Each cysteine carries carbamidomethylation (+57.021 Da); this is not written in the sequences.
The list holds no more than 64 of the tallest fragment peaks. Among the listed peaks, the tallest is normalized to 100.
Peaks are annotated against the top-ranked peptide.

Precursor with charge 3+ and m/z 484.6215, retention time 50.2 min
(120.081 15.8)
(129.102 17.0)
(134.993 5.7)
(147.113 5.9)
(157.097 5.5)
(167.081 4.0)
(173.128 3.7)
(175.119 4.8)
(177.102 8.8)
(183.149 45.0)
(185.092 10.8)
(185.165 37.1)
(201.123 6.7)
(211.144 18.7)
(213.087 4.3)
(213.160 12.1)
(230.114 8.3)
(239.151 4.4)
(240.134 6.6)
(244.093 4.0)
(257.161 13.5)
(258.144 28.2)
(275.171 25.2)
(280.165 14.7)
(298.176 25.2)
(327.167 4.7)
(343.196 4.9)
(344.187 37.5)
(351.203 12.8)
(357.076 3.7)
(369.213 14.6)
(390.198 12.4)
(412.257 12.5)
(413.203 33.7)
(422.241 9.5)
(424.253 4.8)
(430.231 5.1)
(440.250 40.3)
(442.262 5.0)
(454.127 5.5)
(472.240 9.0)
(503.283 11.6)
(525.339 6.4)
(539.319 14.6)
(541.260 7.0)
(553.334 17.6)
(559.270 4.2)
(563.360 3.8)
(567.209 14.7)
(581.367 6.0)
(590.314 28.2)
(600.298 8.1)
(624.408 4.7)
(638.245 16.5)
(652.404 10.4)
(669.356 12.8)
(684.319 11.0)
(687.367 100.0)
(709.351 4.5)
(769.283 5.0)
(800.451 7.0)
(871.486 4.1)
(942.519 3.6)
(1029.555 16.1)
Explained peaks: y1 +K 147.113; y2 +Q 275.171; y3 +D 390.198; y4 +L 503.283; y5 +S 590.314; y6 +P 687.367; y6^2 344.187; y7 +L 800.451; y8 +A 871.486; y9 +A 942.519; y10 +S 1029.555; b2 +VL 213.160; b6 581.367; b7 +A 652.404; y1-18 129.102; y2-18 257.161; y2-17 258.144; y6-18 669.356; b6-18 563.360; a2 185.165; a7 624.408; int PS-28 157.097; int PS-18 167.081; int IS-28 173.128; int LP-28 183.149; int PS 185.092; int IS 201.123; int LP 211.144; int SAA 230.114; int DQ 244.093; int PIS-18 280.165; int PIS 298.176; int ISAA 343.196; int PISA 369.213; int PSLD 413.203; int PISAA 440.250; int PSLDQ 541.260; int PISAAL 553.334
Peptide matches:
* VLPISAALPSLDQK, 0.99
PTMs: none
Chemical formula: C66H114N16O20
Calculated monoisotopic mass: 1450.8395 Da
Error: +2.2 ppm
Protein match: Acetylcholinesterase collagenic tail peptide (COLQ, Q9Y215)
Protein positions: 30-43
Species: Homo sapiens

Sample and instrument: This sample is of Homo sapiens origin. The technique used to fragment the peptides was HCD.